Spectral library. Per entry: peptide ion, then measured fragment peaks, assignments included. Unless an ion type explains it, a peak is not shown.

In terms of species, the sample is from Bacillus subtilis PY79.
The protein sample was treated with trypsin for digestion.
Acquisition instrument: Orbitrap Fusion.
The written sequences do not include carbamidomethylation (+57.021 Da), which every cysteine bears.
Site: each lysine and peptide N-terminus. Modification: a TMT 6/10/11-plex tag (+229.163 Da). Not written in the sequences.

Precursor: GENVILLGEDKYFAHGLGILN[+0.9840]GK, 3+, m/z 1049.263
110.0715 67 Imm-H
230.1706 511 whole tag
376.2767 106 y1
388.2403 73 a2
416.2354 132 b2
433.2982 999 y2
502.2832 63 a3
530.2787 305 b3
548.3257 347 y3
601.3524 284 a4
629.3474 474 b4
661.4101 152 y4
714.4368 77 a5
742.4317 428 b5
831.5161 120 y6
855.5160 341 b6
944.6002 55 y7
968.5994 126 b7
1001.6215 178 y8
1138.6801 110 y9
1269.6895 155 b10
1626.9512 148 b11
1762.0192 163 a12
1790.0135 196 b12
2202.1985 148 b16
2713.5083 103 b21
Estimated confidence: high, 99%

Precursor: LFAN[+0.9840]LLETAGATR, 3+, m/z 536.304
175.1190 87 y1
230.1704 186 whole tag
259.1404 52 y2-17
315.2597 53 a1
404.2260 241 y4
475.2633 175 y5
490.3237 164 b2
561.3610 177 b3
576.3115 327 y6
676.3884 999 b4
687.3442 133 y7-18
705.3547 292 y7
761.4785 75 a5
789.4731 662 b5
800.4283 52 y8-18
818.4388 134 y8
902.5574 99 b6
Estimated confidence: high, 99%